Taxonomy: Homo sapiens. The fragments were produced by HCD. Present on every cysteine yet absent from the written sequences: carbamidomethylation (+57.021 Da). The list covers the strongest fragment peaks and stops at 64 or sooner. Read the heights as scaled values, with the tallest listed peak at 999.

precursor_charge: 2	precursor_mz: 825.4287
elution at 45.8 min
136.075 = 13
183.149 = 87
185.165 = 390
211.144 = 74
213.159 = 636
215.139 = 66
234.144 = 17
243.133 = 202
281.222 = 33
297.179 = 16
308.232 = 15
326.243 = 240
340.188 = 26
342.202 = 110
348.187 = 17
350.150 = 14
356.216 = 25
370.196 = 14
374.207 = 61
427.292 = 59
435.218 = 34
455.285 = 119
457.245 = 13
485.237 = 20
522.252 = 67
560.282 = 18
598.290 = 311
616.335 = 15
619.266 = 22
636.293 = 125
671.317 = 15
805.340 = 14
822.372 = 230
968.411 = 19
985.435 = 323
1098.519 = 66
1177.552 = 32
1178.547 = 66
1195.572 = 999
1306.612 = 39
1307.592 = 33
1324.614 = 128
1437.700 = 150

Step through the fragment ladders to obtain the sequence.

Taking the precursor at m/z 825.4287 with its charge of 2+, we get a neutral mass of 1648.843 Da.

Here is the y series, read from the C-terminus and starting from water plus a proton (19.018):
y2 234.144: +215.126 = a gap that could be K + S
y3 348.187: +114.043 = N
y4 435.218: +87.031 = S
y5 522.252: +87.034 = S
y6 636.293: +114.041 = N
y7 822.372: +186.079 = W
y8 985.435: +163.063 = Y
y9 1098.519: +113.084 = L/I
y10 1195.572: +97.053 = P
y11 1324.614: +129.042 = E
y12 1437.700: +113.086 = L/I
Interval from the last y ion to the full peptide (MH+): 212.15 = a gap that could be L/I + V

b series (read from the N-terminus; start 1.007, a proton):
b2 213.159: +212.152 = a gap that could be L/I + V
b3 326.243: +113.084 = L/I
b4 455.285: +129.042 = E

What the steps support is <212.152>LEPLYWNSSN<215.126>; they leave the rest open. Any L could be I.

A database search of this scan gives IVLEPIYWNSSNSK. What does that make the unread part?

- IV: calculated 212.152, observed 212.152
- SK: calculated 215.127, observed 215.126
The peptide's calculated mass is 1648.846 Da.

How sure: high, 99%
Ion assignments: 136.075: Y immonium; 183.149: int. PI-CO; 185.165: a2; 211.144: int. PI; 213.159: b2; 215.139: int. LE-CO; 234.144: y2; 243.133: int. LE; 308.232: b3-H2O; 326.243: b3; 340.188: int. LEP; 342.202: int. VLE; 348.187: y3; 350.150: int. YW; 374.207: int. PIY; 427.292: a4; 435.218: y4; 455.285: b4; 522.252: y5; 560.282: int. PIYW; 598.290: y10++; 619.266: y6-NH3; 636.293: y6; 805.340: y7-NH3; 822.372: y7; 968.411: y8-NH3; 985.435: y8; 1098.519: y9; 1177.552: y10-H2O; 1178.547: y10-NH3; 1195.572: y10; 1306.612: y11-H2O; 1307.592: y11-NH3; 1324.614: y11; 1437.700: y12